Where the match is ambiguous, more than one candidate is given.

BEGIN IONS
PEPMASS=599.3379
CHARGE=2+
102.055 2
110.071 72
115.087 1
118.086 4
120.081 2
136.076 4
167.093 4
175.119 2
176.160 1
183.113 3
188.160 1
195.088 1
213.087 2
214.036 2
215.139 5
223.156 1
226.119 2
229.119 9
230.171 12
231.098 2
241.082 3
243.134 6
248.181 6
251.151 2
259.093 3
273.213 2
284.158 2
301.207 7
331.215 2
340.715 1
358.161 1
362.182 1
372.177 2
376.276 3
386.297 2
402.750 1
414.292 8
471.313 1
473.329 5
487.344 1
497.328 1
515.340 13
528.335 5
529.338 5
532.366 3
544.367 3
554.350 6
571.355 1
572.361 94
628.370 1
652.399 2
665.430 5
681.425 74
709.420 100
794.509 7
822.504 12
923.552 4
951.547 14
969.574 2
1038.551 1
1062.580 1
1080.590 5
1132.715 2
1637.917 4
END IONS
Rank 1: (tmt)-ALTGHLEEV, probability 0.99
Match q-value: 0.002; Protein match: Annexin A1 (ANXA1, P04083); Protein positions: 99-107; Cleavage: one end was not made by the enzyme; Stretches of unproven order: none
Fragment assignments: b5+ (709.420) | b4+ (572.361) | a5+ (681.425) | imm(H) (110.071) | b7+ (951.547) | b3+ (515.340) | b6+ (822.504) | intact tag (230.171) | y2-H2O+ (229.119) | b2+ (414.292) | b1+ (301.207) | a6+ (794.509) | int LE (243.134) | b4-H2O+ (554.350) | int LT (215.139) | b8+ (1080.590) | a7+ (923.552) | y1+ (118.086) | int GH-CO (167.093) | int EE (259.093) | int EE-H2O (241.082) | a4+ (544.367) | a1+ (273.213) | int EE-CO (231.098) | a2+ (386.297) | int HL (251.151) | imm(E) (102.055) | int LEE (372.177) | b6-H2O++ (402.750) | int HL-CO (223.156) | int GH (195.088) | b3-H2O+ (497.328) | a3+ (487.344) | b8-H2O+ (1062.580) | y3-H2O+ (358.161)

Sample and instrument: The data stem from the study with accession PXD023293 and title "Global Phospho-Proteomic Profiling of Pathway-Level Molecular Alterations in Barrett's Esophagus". Sample organism: Homo sapiens. Experimental condition: material: esophageal biopsy; multiplexed: Barrett's esophagus, paired adjacent normal and non-Barrett's control biopsies. Cleaved with trypsin. MS used: Q Exactive HF-X. Fragment m/z values are singly charged equivalents where a charge could be assigned, and as recorded otherwise.